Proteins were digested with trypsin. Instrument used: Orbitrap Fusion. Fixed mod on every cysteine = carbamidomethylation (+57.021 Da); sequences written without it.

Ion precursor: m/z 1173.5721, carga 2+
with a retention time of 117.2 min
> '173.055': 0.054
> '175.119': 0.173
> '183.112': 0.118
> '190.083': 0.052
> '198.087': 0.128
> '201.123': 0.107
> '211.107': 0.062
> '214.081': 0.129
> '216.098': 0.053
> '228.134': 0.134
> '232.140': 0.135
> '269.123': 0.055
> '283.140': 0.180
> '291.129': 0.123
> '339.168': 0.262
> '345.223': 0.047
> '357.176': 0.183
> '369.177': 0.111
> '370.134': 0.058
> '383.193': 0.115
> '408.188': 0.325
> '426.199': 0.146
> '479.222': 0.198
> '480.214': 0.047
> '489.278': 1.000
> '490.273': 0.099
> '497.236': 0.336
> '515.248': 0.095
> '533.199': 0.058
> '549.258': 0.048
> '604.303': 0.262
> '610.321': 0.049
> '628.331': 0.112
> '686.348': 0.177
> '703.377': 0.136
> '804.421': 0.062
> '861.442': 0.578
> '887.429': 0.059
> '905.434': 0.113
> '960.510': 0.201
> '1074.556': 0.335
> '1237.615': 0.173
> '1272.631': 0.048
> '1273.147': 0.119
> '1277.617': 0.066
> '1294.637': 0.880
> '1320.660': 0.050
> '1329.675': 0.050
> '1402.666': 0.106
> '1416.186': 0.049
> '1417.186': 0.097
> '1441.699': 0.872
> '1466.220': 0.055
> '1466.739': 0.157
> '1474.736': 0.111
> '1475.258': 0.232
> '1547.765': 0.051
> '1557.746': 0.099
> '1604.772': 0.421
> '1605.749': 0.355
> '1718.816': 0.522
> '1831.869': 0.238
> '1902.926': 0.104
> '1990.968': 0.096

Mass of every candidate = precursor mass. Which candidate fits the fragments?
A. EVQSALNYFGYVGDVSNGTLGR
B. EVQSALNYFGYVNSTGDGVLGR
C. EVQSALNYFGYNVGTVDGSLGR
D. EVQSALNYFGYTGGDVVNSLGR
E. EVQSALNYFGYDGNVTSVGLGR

C fits best. Matched b and y ions per candidate: 15 for A, 16 for B, 20 for C, 15 for D and 15 for E.

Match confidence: confident
Peaks accounted for:
internal DG 173.055
y_1 175.119
internal QS-H2O 198.087
a_2 201.123
b_2-H2O 211.107
internal QS 216.098
internal VQ 228.134
y_2 232.140
b_3-H2O 339.168
y_3 345.223
b_3 357.176
b_4-H2O 426.199
y_5 489.278
b_5-H2O 497.236
b_5 515.248
y_6 604.303
b_6-H2O 610.321
b_6 628.331
y_7-NH3 686.348
y_7 703.377
y_8 804.421
y_9 861.442
b_8-H2O 887.429
b_8 905.434
y_10 960.510
y_11 1074.556
y_12 1237.615
y_13-NH3 1277.617
y_13 1294.637
y_14 1441.699
y_15 1604.772
y_16 1718.816
y_18 1902.926